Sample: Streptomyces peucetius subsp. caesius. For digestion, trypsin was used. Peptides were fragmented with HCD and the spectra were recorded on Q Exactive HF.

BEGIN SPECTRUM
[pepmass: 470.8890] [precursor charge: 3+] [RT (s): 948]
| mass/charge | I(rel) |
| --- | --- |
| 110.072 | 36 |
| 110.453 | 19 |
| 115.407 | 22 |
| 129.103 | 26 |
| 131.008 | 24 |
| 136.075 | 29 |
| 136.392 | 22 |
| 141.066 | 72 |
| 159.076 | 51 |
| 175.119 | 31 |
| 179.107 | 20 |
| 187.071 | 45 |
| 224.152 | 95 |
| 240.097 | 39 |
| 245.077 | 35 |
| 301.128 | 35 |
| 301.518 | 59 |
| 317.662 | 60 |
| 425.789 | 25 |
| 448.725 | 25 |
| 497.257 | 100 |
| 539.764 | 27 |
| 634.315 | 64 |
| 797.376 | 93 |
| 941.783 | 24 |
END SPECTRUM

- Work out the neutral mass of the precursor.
  The expression (m/z − 1.00728) × 3 evaluates to 1409.645 Da.

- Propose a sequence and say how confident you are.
  ADEQAVYHGHQR
Chance of being right: 99%

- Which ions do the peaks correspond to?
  {"immonium H": 110.072, "immonium Y": 136.075, "a_2": 159.076, "y_1": 175.119, "b_2": 187.071, "internal-DE": 245.077, "internal-YH": 301.128, "y_5(2+)": 317.662, "y_7(2+)": 448.725, "y_4": 497.257, "y_9-NH3(2+)": 539.764, "y_5": 634.315, "y_6": 797.376}

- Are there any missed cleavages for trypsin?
  No missed cleavages.

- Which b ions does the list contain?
  b2.

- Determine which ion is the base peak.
  m/z: 497.257 | Ion: y_4 | Description: the last 4 residues (GHQR), charge 1+

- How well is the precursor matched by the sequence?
  m/z (calc) = 470.8885; error = +1.1 ppm.